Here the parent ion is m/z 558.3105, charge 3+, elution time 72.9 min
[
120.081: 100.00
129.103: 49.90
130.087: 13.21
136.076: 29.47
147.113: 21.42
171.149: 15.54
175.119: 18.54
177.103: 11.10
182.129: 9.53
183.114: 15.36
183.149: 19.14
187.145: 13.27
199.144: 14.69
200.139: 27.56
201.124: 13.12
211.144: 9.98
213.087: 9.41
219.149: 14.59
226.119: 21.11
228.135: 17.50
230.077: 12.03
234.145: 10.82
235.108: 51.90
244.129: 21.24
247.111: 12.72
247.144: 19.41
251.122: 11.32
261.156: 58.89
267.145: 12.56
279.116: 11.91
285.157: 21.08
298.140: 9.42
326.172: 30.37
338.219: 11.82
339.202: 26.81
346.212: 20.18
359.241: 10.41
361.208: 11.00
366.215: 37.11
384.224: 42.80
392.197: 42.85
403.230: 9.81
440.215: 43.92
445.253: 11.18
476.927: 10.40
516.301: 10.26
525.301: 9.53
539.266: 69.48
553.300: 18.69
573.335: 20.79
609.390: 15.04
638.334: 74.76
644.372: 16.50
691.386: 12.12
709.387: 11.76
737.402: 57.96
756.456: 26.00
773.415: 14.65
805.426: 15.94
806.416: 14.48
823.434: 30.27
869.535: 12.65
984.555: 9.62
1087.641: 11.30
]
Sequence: QVGVPLDNIVVFMNK
Confidence: confident
Also possible: -
PTMs: none
Molecular formula: C76H125N19O21S
Share of listed intensity explained: 66%
Neutral mass: 1671.910 Da
Stretches of unproven order: Q1-V2, P5-D7
Ions assigned: 120.081 -> imm. F, 638.334 -> y5, 539.266 -> y4, 261.156 -> y2, 737.402 -> y6, 129.103 -> y1-H2O, 440.215 -> internal PLDN, 392.197 -> y3, 384.224 -> b4, 366.215 -> b4-H2O, 326.172 -> internal PLD, 823.434 -> b8, 200.139 -> a2, 147.113 -> y1, 244.129 -> y2-NH3, 285.157 -> b3, 346.212 -> internal VVF, 247.144 -> internal VF, 183.149 -> internal PL-CO, 553.300 -> internal PLDNI, 228.135 -> b2, 805.426 -> b8-H2O, 171.149 -> internal VV-CO, 199.144 -> internal VV, 219.149 -> internal VF-CO, 130.087 -> y1-NH3, 267.145 -> b3-H2O, 230.077 -> internal DN, 279.116 -> internal FM, 709.387 -> b7, 251.122 -> internal FM-CO, 211.144 -> internal PL

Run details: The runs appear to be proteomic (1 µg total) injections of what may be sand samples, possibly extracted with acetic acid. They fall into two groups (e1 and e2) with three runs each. Proteins were subjected to digestion with trypsin. The fragments were produced by HCD.